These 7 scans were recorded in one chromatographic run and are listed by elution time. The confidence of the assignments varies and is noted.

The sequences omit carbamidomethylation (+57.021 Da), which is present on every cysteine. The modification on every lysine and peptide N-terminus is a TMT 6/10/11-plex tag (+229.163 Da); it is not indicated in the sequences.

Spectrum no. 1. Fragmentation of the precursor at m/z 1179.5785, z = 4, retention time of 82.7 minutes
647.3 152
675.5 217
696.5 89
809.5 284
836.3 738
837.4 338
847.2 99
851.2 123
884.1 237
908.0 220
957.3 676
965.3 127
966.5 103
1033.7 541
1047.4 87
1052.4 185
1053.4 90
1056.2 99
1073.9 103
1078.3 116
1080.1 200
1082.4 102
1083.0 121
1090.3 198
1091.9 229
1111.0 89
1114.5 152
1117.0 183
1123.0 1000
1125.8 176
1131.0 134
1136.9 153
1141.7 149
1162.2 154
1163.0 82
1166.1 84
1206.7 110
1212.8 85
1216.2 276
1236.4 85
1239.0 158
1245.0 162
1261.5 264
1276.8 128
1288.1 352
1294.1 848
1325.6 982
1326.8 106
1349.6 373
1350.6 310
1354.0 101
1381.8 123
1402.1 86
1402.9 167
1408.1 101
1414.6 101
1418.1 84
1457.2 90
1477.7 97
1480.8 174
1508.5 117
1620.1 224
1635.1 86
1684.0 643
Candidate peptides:
1. NRSS(+79.97)VKT(+79.97)PEPVVPTAPELQPSTSTDQPVTSEPTYQATR selected as M+1, 25%
2. NRS(+79.97)SVKT(+79.97)PEPVVPTAPELQPSTSTDQPVTSEPTYQATR selected as M+1, 25%
3. NRS(+79.97)SVKT(+79.97)PEPVVPTAPELQ(+0.98)PSTSTDQPVTSEPTYQATR, 15%
4. NRS(+79.97)S(+79.97)VKTPEPVVPTAPELQPSTSTDQPVTSEPTYQATR selected as M+1, 15%
Fragment ions for the first candidate:
647.3 152 "b7-H3PO4++"
675.5 217 "y12++"
696.5 89 "?"
809.5 284 "?"
836.3 738 "y7+"
837.4 338 "y7+ M+1"
847.2 99 "?"
851.2 123 "?"
884.1 237 "?"
908.0 220 "?"
957.3 676 "b12++"
965.3 127 "y8+"
966.5 103 "?"
1033.7 541 "y19++"
1047.4 87 "?"
1052.4 185 "y9+"
1053.4 90 "y9+ M+1"
1056.2 99 "b14++"
1073.9 103 "?"
1078.3 116 "?"
1080.1 200 "b25+++"
1082.4 102 "?"
1083.0 121 "?"
1090.3 198 "?"
1091.9 229 "?"
1111.0 89 "?"
1114.5 152 "?"
1117.0 183 "?"
1123.0 1000 "?"
1125.8 176 "?"
1131.0 134 "?"
1136.9 153 "?"
1141.7 149 "?"
1162.2 154 "?"
1163.0 82 "?"
1166.1 84 "?"
1206.7 110 "?"
1212.8 85 "?"
1216.2 276 "?"
1236.4 85 "?"
1239.0 158 "?"
1245.0 162 "?"
1261.5 264 "?"
1276.8 128 "?"
1288.1 352 "y33+++"
1294.1 848 "?"
1325.6 982 "b19++"
1326.8 106 "?"
1349.6 373 "y12+"
1350.6 310 "y12+ M+1"
1354.0 101 "?"
1381.8 123 "?"
1402.1 86 "y26++"
1402.9 167 "?"
1408.1 101 "?"
1414.6 101 "?"
1418.1 84 "?"
1457.2 90 "?"
1477.7 97 "y13+"
1480.8 174 "?"
1508.5 117 "?"
1620.1 224 "?"
1635.1 86 "?"
1684.0 643 "?"

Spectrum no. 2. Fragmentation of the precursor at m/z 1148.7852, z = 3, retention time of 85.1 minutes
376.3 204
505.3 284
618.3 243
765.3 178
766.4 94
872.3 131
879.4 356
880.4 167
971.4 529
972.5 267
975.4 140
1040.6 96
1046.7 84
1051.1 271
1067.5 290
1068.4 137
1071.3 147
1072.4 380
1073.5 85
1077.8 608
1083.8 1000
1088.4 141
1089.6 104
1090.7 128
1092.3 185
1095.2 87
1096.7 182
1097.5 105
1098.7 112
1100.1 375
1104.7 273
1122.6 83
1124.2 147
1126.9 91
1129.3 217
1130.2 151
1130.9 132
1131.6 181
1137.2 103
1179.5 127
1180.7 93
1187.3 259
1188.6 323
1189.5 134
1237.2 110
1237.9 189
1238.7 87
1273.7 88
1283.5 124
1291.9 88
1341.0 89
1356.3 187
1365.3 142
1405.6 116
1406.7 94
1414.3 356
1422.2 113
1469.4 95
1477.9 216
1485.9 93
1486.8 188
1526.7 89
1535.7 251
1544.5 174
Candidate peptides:
1. QPSENSVTDSNS(+79.97)DS(+79.97)EDES(+79.97)GMNFLEK, 20%
2. QPSENSVTDS(+79.97)NSDS(+79.97)EDES(+79.97)GMNFLEK, 15%
3. QPSENSVTDS(+79.97)NS(+79.97)DSEDES(+79.97)GMNFLEK, 15%
4. QPSENSVTDS(+79.97)NS(+79.97)DS(+79.97)EDESGMNFLEK, 15%
Same sequence; the site is what is uncertain.
Fragment ions for the first candidate:
376.3 204 "y1+"
505.3 284 "y2+"
618.3 243 "y3+"
765.3 178 "y4+"
766.4 94 "y4+ M+1"
872.3 131 "b6+"
879.4 356 "y5+"
880.4 167 "y5+ M+1"
971.4 529 "b7+"
972.5 267 "b7+ M+1"
975.4 140 "?"
1040.6 96 "?"
1046.7 84 "?"
1051.1 271 "?"
1067.5 290 "y7+"
1068.4 137 "y7+ M+1"
1071.3 147 "?"
1072.4 380 "b8+"
1073.5 85 "b8+ M+1"
1077.8 608 "?"
1083.8 1000 "?"
1088.4 141 "?"
1089.6 104 "?"
1090.7 128 "?"
1092.3 185 "?"
1095.2 87 "?"
1096.7 182 "?"
1097.5 105 "?"
1098.7 112 "?"
1100.1 375 "?"
1104.7 273 "?"
1122.6 83 "?"
1124.2 147 "?"
1126.9 91 "?"
1129.3 217 "y16++"
1130.2 151 "?"
1130.9 132 "?"
1131.6 181 "?"
1137.2 103 "?"
1179.5 127 "?"
1180.7 93 "?"
1187.3 259 "?"
1188.6 323 "?"
1189.5 134 "?"
1237.2 110 "?"
1237.9 189 "y18++ or y19-H3PO4++"
1238.7 87 "?"
1273.7 88 "?"
1283.5 124 "b20++"
1291.9 88 "?"
1341.0 89 "?"
1356.3 187 "?"
1365.3 142 "?"
1405.6 116 "?"
1406.7 94 "?"
1414.3 356 "b22++"
1422.2 113 "?"
1469.4 95 "?"
1477.9 216 "?"
1485.9 93 "?"
1486.8 188 "?"
1526.7 89 "?"
1535.7 251 "?"
1544.5 174 "y24++"

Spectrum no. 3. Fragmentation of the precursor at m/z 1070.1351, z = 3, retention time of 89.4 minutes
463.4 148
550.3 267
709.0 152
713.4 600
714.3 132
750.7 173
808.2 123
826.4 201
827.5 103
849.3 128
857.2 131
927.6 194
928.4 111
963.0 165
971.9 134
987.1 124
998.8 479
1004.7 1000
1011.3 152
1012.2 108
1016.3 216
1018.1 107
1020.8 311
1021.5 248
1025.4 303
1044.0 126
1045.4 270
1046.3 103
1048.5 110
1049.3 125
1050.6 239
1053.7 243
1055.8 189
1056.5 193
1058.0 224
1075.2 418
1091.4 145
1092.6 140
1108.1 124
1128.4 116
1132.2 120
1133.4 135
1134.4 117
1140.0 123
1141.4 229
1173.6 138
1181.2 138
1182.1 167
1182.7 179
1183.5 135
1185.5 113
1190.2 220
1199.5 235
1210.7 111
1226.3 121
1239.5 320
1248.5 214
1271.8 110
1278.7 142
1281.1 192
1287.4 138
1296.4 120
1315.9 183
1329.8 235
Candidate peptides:
1. TCSGN(+0.98)SNNSIPMTPTSTSSNSDDCSK, 15%
2. TCSGNSNN(+0.98)SIPMTPTSTSSNSDDCSK, 10%
3. TCSGNSN(+0.98)NSIPMTPTSTSSNSDDCSK, 10%
Fragment ions for the first candidate:
463.4 148 "y2+"
550.3 267 "a3+"
709.0 152 "y11++"
713.4 600 "?"
714.3 132 "?"
750.7 173 "?"
808.2 123 "y13++"
826.4 201 "?"
827.5 103 "?"
849.3 128 "?"
857.2 131 "?"
927.6 194 "?"
928.4 111 "?"
963.0 165 "?"
971.9 134 "?"
987.1 124 "?"
998.8 479 "?"
1004.7 1000 "?"
1011.3 152 "?"
1012.2 108 "?"
1016.3 216 "?"
1018.1 107 "?"
1020.8 311 "?"
1021.5 248 "?"
1025.4 303 "b18-H2O++"
1044.0 126 "?"
1045.4 270 "?"
1046.3 103 "?"
1048.5 110 "b8-NH3+"
1049.3 125 "?"
1050.6 239 "?"
1053.7 243 "?"
1055.8 189 "?"
1056.5 193 "?"
1058.0 224 "?"
1075.2 418 "?"
1091.4 145 "?"
1092.6 140 "?"
1108.1 124 "?"
1128.4 116 "?"
1132.2 120 "?"
1133.4 135 "?"
1134.4 117 "?"
1140.0 123 "?"
1141.4 229 "y8+"
1173.6 138 "?"
1181.2 138 "?"
1182.1 167 "?"
1182.7 179 "?"
1183.5 135 "?"
1185.5 113 "?"
1190.2 220 "?"
1199.5 235 "?"
1210.7 111 "?"
1226.3 121 "?"
1239.5 320 "?"
1248.5 214 "?"
1271.8 110 "?"
1278.7 142 "?"
1281.1 192 "?"
1287.4 138 "?"
1296.4 120 "?"
1315.9 183 "?"
1329.8 235 "?"

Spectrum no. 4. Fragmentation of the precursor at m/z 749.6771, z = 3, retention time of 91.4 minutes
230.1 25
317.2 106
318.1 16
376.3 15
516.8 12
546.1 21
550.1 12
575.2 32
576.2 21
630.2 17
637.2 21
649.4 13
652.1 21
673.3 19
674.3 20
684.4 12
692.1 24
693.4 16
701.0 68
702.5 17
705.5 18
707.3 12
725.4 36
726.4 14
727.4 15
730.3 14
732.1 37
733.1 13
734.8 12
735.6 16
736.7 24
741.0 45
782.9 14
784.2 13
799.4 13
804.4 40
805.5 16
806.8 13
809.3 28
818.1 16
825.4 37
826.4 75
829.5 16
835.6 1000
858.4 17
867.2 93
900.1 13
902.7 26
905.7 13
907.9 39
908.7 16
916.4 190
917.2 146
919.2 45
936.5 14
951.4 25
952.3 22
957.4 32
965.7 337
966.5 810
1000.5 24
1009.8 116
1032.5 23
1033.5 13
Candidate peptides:
1. GIQYIDLS(+79.97)SDSEDVVSPN, 50%
2. GIQYIDLSS(+79.97)DSEDVVSPN, 35%
3. GIQYIDLSSDS(+79.97)EDVVSPN, 5%
Same sequence; the site is what is uncertain.
Fragment ions for the first candidate:
230.1 25 "y2+"
317.2 106 "y3+"
318.1 16 "?"
376.3 15 "?"
516.8 12 "?"
546.1 21 "?"
550.1 12 "?"
575.2 32 "?"
576.2 21 "?"
630.2 17 "?"
637.2 21 "?"
649.4 13 "?"
652.1 21 "?"
673.3 19 "?"
674.3 20 "b4-NH3+"
684.4 12 "?"
692.1 24 "?"
693.4 16 "?"
701.0 68 "?"
702.5 17 "?"
705.5 18 "?"
707.3 12 "?"
725.4 36 "?"
726.4 14 "?"
727.4 15 "?"
730.3 14 "?"
732.1 37 "?"
733.1 13 "?"
734.8 12 "?"
735.6 16 "?"
736.7 24 "?"
741.0 45 "?"
782.9 14 "?"
784.2 13 "?"
799.4 13 "?"
804.4 40 "b5+"
805.5 16 "b5+ M+1"
806.8 13 "?"
809.3 28 "b12++"
818.1 16 "?"
825.4 37 "?"
826.4 75 "?"
829.5 16 "?"
835.6 1000 "?"
858.4 17 "?"
867.2 93 "b13++"
900.1 13 "?"
902.7 26 "?"
905.7 13 "?"
907.9 39 "?"
908.7 16 "?"
916.4 190 "b14++"
917.2 146 "?"
919.2 45 "?"
936.5 14 "?"
951.4 25 "?"
952.3 22 "?"
957.4 32 "?"
965.7 337 "b15++"
966.5 810 "?"
1000.5 24 "b16-H2O++"
1009.8 116 "b16++"
1032.5 23 "b7+"
1033.5 13 "b7+ M+1"

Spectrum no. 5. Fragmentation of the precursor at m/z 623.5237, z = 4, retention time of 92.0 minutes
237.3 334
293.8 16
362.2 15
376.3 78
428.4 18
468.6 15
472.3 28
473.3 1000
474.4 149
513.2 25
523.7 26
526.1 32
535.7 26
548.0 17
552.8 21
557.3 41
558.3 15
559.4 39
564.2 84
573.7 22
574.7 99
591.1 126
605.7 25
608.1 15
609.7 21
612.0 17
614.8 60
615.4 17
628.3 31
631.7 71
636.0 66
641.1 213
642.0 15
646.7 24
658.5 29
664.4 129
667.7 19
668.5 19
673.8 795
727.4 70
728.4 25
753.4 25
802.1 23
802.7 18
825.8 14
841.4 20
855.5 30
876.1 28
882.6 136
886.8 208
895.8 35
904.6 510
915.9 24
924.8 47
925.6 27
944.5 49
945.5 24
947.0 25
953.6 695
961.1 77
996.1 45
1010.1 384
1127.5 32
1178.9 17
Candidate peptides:
1. VVEAVNS(+79.97)DS(+79.97)DS(+79.97)EFGIPK, 95%
Fragment ions:
237.3 334 "y2++"
293.8 16 "?"
362.2 15 "?"
376.3 78 "y1+"
428.4 18 "?"
468.6 15 "?"
472.3 28 "?"
473.3 1000 "y2+"
474.4 149 "y2+ M+1"
513.2 25 "b8-H3PO4++"
523.7 26 "?"
526.1 32 "?"
535.7 26 "?"
548.0 17 "?"
552.8 21 "?"
557.3 41 "b3+"
558.3 15 "b3+ M+1"
559.4 39 "?"
564.2 84 "?"
573.7 22 "?"
574.7 99 "?"
591.1 126 "?"
605.7 25 "?"
608.1 15 "?"
609.7 21 "?"
612.0 17 "?"
614.8 60 "?"
615.4 17 "?"
628.3 31 "b4+"
631.7 71 "?"
636.0 66 "y9-H3PO4++"
641.1 213 "?"
642.0 15 "?"
646.7 24 "?"
658.5 29 "?"
664.4 129 "?"
667.7 19 "?"
668.5 19 "?"
673.8 795 "?"
727.4 70 "b5+"
728.4 25 "b5+ M+1"
753.4 25 "?"
802.1 23 "?"
802.7 18 "?"
825.8 14 "?"
841.4 20 "?"
855.5 30 "?"
876.1 28 "b13-H3PO4++"
882.6 136 "y12++"
886.8 208 "?"
895.8 35 "?"
904.6 510 "b14-H3PO4++"
915.9 24 "b13-H2O++"
924.8 47 "b13++"
925.6 27 "?"
944.5 49 "?"
945.5 24 "?"
947.0 25 "?"
953.6 695 "b14++"
961.1 77 "b15-H3PO4++"
996.1 45 "?"
1010.1 384 "b15++"
1127.5 32 "?"
1178.9 17 "?"

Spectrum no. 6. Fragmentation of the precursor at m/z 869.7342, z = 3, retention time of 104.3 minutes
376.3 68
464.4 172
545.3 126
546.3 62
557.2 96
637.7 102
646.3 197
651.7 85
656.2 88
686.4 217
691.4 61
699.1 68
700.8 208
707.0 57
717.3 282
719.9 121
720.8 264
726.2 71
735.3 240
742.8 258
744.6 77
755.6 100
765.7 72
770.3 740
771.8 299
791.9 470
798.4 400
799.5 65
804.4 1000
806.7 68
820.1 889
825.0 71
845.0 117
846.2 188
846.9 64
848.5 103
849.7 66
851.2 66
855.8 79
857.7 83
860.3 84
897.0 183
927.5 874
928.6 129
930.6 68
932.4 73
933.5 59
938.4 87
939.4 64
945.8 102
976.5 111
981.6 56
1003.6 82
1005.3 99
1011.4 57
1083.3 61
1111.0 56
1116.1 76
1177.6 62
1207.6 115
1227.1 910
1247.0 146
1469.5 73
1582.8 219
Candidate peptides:
1. EPTPS(+79.97)IAS(+79.97)DIS(+79.97)LPIATQELR, 65%
2. EPT(+79.97)PSIAS(+79.97)DIS(+79.97)LPIATQELR, 25%
3. EPT(+79.97)PS(+79.97)IASDIS(+79.97)LPIATQELR, 5%
Same sequence; the site is what is uncertain.
Fragment ions for the first candidate:
376.3 68 "?"
464.4 172 "y8++"
545.3 126 "y4+"
546.3 62 "?"
557.2 96 "b3+"
637.7 102 "?"
646.3 197 "y5+"
651.7 85 "b10-H3PO4++ or y11-H2O++"
656.2 88 "?"
686.4 217 "?"
691.4 61 "?"
699.1 68 "?"
700.8 208 "b10++"
707.0 57 "?"
717.3 282 "y6+"
719.9 121 "?"
720.8 264 "?"
726.2 71 "?"
735.3 240 "b11-H3PO4++"
742.8 258 "?"
744.6 77 "?"
755.6 100 "?"
765.7 72 "?"
770.3 740 "?"
771.8 299 "?"
791.9 470 "b12-H3PO4++"
798.4 400 "?"
799.5 65 "?"
804.4 1000 "?"
806.7 68 "?"
820.1 889 "?"
825.0 71 "?"
845.0 117 "y15-H3PO4++"
846.2 188 "?"
846.9 64 "?"
848.5 103 "?"
849.7 66 "?"
851.2 66 "?"
855.8 79 "?"
857.7 83 "?"
860.3 84 "?"
897.0 183 "b14-H3PO4++"
927.5 874 "y8+"
928.6 129 "y8+ M+1"
930.6 68 "?"
932.4 73 "b15-H3PO4++"
933.5 59 "?"
938.4 87 "?"
939.4 64 "?"
945.8 102 "b14++"
976.5 111 "?"
981.6 56 "b15++"
1003.6 82 "?"
1005.3 99 "b7+"
1011.4 57 "?"
1083.3 61 "?"
1111.0 56 "?"
1116.1 76 "y19-H2O++"
1177.6 62 "?"
1207.6 115 "y10+"
1227.1 910 "?"
1247.0 146 "?"
1469.5 73 "b11-H3PO4+"
1582.8 219 "b12-H3PO4+"

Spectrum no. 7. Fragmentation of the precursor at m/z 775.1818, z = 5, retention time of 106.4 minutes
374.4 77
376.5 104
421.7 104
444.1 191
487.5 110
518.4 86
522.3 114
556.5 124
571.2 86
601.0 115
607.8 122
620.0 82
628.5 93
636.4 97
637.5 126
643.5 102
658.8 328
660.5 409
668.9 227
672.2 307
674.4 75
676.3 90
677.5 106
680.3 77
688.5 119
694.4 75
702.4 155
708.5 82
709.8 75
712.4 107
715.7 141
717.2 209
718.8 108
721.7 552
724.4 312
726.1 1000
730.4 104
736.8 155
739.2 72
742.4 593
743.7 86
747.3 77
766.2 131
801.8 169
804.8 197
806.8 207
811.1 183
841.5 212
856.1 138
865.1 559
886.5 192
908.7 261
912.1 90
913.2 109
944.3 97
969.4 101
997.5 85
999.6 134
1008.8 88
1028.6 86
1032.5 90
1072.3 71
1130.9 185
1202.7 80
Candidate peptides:
1. QVVSVVQDEEVGLPFEASPES(+79.97)PPPASPDGVTEIR selected as M+1, 45%
2. QVVSVVQDEEVGLPFEASPESPPPAS(+79.97)PDGVTEIR selected as M+1, 40%
3. QVVSVVQDEEVGLPFEAS(+79.97)PESPPPASPDGVTEIR selected as M+1, 10%
Same sequence; the site is what is uncertain.
Fragment ions for the first candidate:
374.4 77 "?"
376.5 104 "?"
421.7 104 "?"
444.1 191 "?"
487.5 110 "y9++"
518.4 86 "y4+"
522.3 114 "?"
556.5 124 "b3+"
571.2 86 "?"
601.0 115 "?"
607.8 122 "?"
620.0 82 "y12++"
628.5 93 "?"
636.4 97 "?"
637.5 126 "?"
643.5 102 "b4+"
658.8 328 "?"
660.5 409 "?"
668.9 227 "?"
672.2 307 "?"
674.4 75 "y6+"
676.3 90 "?"
677.5 106 "?"
680.3 77 "?"
688.5 119 "?"
694.4 75 "?"
702.4 155 "?"
708.5 82 "?"
709.8 75 "?"
712.4 107 "?"
715.7 141 "?"
717.2 209 "?"
718.8 108 "?"
721.7 552 "b11++"
724.4 312 "b5-H2O+"
726.1 1000 "?"
730.4 104 "?"
736.8 155 "?"
739.2 72 "?"
742.4 593 "b5+"
743.7 86 "?"
747.3 77 "?"
766.2 131 "?"
801.8 169 "?"
804.8 197 "?"
806.8 207 "?"
811.1 183 "?"
841.5 212 "b6+"
856.1 138 "?"
865.1 559 "y16++"
886.5 192 "y8+"
908.7 261 "y17++"
912.1 90 "?"
913.2 109 "?"
944.3 97 "y18++"
969.4 101 "b7+"
997.5 85 "?"
999.6 134 "?"
1008.8 88 "y19++"
1028.6 86 "b17++"
1032.5 90 "?"
1072.3 71 "b18++"
1130.9 185 "y21++"
1202.7 80 "?"

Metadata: organism=Homo sapiens. Protease for the digest: trypsin. Note that the data were acquired on Orbitrap Fusion Lumos with CID fragmentation. Fragment m/z values are accurate only to about 0.5.